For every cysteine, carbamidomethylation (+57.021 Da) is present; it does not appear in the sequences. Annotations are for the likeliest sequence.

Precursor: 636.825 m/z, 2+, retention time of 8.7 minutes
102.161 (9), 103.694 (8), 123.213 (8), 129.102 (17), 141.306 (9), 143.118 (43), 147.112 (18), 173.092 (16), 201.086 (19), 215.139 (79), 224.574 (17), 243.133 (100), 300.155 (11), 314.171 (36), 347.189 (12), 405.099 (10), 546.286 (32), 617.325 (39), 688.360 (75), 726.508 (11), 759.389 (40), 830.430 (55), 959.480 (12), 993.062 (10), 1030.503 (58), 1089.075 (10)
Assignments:
- y1-H2O, 129.102
- y1, 147.112
- int(EA-CO), 173.092
- int(EA), 201.086
- a2, 215.139
- b2, 243.133
- y6-H2O++, 300.155
- b3, 314.171
- y3, 347.189
- y5, 546.286
- y6, 617.325
- y7, 688.360
- y8, 759.389
- y9, 830.430
- y10, 959.480
- y11, 1030.503
ID: LEAEAAAAAQAEK 0.99
Modified residues: none; Elemental formula: C53H89N15O21; Monoisotopic mass: 1271.6357 Da; Bond coverage: 9 of 12; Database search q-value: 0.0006; Protein's organism: Dictyostelium discoideum; Measured neutral mass: 1271.635 Da; Residues the ladder does not order: L1-E2, A9-Q10, A11-E12

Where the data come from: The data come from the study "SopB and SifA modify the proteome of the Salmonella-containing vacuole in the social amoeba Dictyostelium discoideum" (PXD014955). Species in the dataset: Dictyostelium discoideum and Salmonella enterica subsp. enterica serovar Typhimurium str. 14028S. Sample conditions: fraction: gel slice 2. Cleavage enzyme: trypsin. The peptide ions were fragmented by HCD; the mass spectrometer was Q Exactive.